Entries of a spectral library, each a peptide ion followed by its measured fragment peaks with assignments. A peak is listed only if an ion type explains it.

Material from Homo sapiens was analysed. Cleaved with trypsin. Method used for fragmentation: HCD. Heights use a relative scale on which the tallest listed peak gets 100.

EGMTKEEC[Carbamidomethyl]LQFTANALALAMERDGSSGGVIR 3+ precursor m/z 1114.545
```text
1398.181=31 (y26++),
1333.659=35 (y25++),
1269.138=46 (y24++),
1189.120=29 (y23++),
1132.580=54 (y11+),
1108.535=100 (precursor-H2O+++),
1071.526=16 (y30+++),
1068.551=54 (y21++),
1008.837=26 (y28+++),
995.016=39 (y20++),
965.374=9 (b8+),
944.493=20 (y19++),
908.975=11 (y18++),
851.952=9 (y17++),
805.342=27 (b7+),
759.891=13 (y15++),
732.403=27 (y8+),
724.374=11 (y14++),
676.299=33 (b6+),
667.829=10 (y13++),
658.289=18 (b6-H2O+),
547.255=11 (b5+),
529.246=11 (b5-H2O+),
419.160=20 (b4+),
401.150=14 (b4-H2O+),
318.113=12 (b3+),
230.151=26 (int TK),
175.119=24 (y1+)
```
Confidence in the match: 99%

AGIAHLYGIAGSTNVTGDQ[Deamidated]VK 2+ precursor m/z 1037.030
```text
1623.824=8 (y16+),
1510.735=35 (y15+),
1347.670=38 (y14+),
1326.672=9 (b14+),
1177.565=45 (y12+),
1106.529=33 (y11+),
967.533=20 (b10+),
962.475=8 (y9+),
896.498=31 (b9+),
868.503=10 (a9+),
861.429=10 (y8+),
783.412=36 (b8+),
747.386=13 (y7+),
726.391=38 (b7+),
698.395=14 (a7+),
648.318=49 (y6+),
563.328=94 (b6+),
547.270=23 (y5+),
535.333=55 (a6+),
490.248=9 (y4+),
450.244=100 (b5+),
422.249=66 (a5+),
403.145=12 (int TGDQ[Deamidated]),
357.211=13 (y3-H2O+),
322.186=21 (int IAH),
302.097=9 (int GDQ[Deamidated]),
251.149=23 (int HL),
246.180=19 (y2+),
242.149=20 (b3+),
223.155=20 (int HL-CO),
209.103=25 (int AH),
147.112=22 (y1+),
130.086=9 (y1-NH3+),
129.102=14 (y1-H2O+),
110.071=50 (imm H)
```
Confidence in the match: 99%